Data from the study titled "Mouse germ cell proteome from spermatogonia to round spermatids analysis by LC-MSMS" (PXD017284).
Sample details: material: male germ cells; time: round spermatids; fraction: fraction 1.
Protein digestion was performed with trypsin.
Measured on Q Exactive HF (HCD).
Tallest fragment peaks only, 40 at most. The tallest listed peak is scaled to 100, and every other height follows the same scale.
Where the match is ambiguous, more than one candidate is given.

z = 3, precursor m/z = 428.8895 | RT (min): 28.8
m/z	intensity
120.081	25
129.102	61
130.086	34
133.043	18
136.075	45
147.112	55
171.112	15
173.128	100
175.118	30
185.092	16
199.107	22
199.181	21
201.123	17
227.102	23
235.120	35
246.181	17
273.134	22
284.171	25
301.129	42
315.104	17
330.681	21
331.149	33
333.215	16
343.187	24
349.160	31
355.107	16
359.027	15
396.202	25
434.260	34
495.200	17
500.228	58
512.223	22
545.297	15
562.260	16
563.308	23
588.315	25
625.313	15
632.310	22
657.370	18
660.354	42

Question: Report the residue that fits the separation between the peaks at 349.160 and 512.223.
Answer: The peaks are 163.063 apart, matching tyrosine (Y) with residue mass 163.063.

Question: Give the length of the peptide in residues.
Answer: It contains 11 residues.

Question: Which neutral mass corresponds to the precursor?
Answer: 1283.647 Da, obtained as 3 × (m/z − 1.00728).

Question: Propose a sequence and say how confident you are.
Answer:
1. NPHYLPETSVK (prob. 99%)

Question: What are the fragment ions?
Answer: y1 = 147.11, y2 = 246.18, y3 = 333.22, y4 = 434.26, y5 = 563.31, y6 = 660.35, y6^2 = 330.68, b3 = 349.16, b4 = 512.22, b5 = 625.31, y1-18 = 129.10, y1-17 = 130.09, y5-18 = 545.30, b3-18 = 331.15, b4-17 = 495.20, immonium Y = 136.08

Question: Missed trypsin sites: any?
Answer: Missed sites: 0.

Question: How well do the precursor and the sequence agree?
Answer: Error in ppm: -3.4 (calculated m/z 428.8909).

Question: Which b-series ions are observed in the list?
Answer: b3, b4 and b5.